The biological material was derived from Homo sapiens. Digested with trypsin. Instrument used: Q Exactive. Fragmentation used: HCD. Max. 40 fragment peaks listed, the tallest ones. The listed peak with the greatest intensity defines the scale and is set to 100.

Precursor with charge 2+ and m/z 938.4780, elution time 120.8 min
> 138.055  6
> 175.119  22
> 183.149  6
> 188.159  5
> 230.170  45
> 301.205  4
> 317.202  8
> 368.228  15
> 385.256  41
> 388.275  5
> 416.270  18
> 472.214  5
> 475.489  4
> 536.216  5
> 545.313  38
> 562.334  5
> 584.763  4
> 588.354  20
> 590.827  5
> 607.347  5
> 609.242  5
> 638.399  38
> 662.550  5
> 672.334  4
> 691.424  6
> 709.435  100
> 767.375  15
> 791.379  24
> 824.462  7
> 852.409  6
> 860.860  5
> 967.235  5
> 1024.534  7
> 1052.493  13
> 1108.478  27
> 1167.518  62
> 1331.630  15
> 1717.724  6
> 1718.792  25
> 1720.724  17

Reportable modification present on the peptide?
Yes, report a TMT 6/10/11-plex tag on the N-terminus and trioxidation on C4.

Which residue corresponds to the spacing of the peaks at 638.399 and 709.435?
The residue mass of alanine (A) is 71.037, which matches the gap of 71.036.

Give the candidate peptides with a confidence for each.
{"[+229.1629]-SVEC[+47.9847]RAEDAPGVPLR": "90%"}

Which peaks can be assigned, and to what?
y1 at 175.119, tag ion at 230.170, b1 at 317.202, y3-NH3 at 368.228, y3 at 385.256, a2 at 388.275, b2 at 416.270, int RAED at 472.214, int VEC[+47.9847]R at 536.216, b3 at 545.313, y11^2 at 590.827, y6 at 638.399, y7 at 709.435, y8 at 824.462, b5 at 852.409, y10 at 1024.534, b7 at 1052.493, b8 at 1167.518, y12 at 1331.630

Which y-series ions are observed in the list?
y1, y3, y6, y7, y8, y10, y11 and y12.

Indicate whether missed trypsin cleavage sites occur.
Yes: after R5 (1 in all).

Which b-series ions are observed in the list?
b1, b2, b3, b5, b7 and b8.